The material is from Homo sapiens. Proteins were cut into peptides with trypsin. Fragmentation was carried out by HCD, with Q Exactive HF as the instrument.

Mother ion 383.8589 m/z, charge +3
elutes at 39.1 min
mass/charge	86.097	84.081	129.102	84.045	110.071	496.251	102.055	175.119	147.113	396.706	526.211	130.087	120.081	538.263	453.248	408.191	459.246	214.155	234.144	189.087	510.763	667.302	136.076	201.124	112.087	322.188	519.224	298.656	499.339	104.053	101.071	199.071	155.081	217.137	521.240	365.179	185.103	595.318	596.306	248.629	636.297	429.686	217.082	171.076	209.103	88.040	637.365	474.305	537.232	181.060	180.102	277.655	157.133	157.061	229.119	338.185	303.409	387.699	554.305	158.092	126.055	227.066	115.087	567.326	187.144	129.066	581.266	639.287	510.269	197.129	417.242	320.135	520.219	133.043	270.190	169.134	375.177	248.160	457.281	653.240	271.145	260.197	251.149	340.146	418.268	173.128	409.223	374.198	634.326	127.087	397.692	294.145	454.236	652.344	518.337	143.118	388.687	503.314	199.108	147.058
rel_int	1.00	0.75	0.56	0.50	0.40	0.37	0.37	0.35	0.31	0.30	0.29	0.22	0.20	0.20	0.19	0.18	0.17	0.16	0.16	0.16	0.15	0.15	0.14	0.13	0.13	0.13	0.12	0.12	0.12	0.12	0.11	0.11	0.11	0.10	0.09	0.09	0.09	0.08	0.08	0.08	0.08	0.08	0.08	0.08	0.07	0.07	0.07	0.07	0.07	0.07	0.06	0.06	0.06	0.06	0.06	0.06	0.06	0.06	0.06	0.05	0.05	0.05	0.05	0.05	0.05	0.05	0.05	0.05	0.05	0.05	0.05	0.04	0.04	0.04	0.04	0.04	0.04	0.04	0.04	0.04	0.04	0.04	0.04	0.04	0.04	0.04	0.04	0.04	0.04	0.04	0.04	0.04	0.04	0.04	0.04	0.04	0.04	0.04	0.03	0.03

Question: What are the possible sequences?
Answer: EDLRVEC(+71.04)SK - secure

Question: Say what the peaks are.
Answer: y1 (147.113); y2 (234.144); y3 (408.191); y4 (537.232); y5 (636.297); y6++ (396.706); y7++ (453.248); y8++ (510.763); y1-H2O (129.102); y1-NH3 (130.087); y4-H2O (519.224); y6-H2O++ (387.699); b2-H2O (227.066); b3-H2O (340.146); b4-H2O (496.251); b4-H2O++ (248.629); b5-H2O (595.318); b5-NH3 (596.306); b5-NH3++ (298.656); a1 (102.055); a2 (217.082); imm E-H2O (84.045); imm K-NH3 (84.081); imm L/I (86.097); imm D (88.040); imm R-NH3 (112.087)

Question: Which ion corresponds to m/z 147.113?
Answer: At m/z 147.113: y1, corresponding to the last residue (K), charge 1+.

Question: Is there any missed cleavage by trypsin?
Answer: Yes, 1; the enzyme did not cut after R4.

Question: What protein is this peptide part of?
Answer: 17S U2 SnRNP complex component HTATSF1 (HTATSF1, O43719), residues 289 to 297.

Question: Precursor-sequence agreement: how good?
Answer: Theoretical m/z = 383.8571, thus error = +4.6 ppm.